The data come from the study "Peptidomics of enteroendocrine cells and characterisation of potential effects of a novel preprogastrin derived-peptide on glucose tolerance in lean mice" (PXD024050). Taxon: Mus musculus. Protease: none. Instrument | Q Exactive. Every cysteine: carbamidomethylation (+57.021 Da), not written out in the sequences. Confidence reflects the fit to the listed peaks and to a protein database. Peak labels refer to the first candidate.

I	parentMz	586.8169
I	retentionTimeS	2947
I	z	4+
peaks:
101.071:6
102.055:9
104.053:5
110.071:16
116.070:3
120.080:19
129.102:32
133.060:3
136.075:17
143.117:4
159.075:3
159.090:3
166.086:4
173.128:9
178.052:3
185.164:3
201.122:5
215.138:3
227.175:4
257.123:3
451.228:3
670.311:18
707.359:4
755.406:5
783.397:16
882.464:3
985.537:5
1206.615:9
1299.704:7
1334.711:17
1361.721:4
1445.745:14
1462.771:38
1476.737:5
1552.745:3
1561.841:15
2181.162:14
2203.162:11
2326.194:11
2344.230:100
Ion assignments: y10 at 1206.615, y11 +K at 1334.711, y12 +Q at 1462.771, y13 +V at 1561.841, y18 at 2203.162, b5 at 670.311, b6 +L at 783.397, b7 +V at 882.464, y12-NH3 at 1445.745, a6 at 755.406, precursor at 2344.230, immonium Q at 101.071, immonium E at 102.055, immonium Y at 136.075
Sequences that fit:
1. (+42.01)-VDREQLVQKARLAEQAERY, probability 0.90
Calculated mass: 2343.2295 Da; Matched intensity: 61%; Cleavages seen: 6 of 18; Protein's organism: Mus musculus; Neutral mass: 2343.238 Da; Order not shown by the fragments: D2-Q5, A10-Y19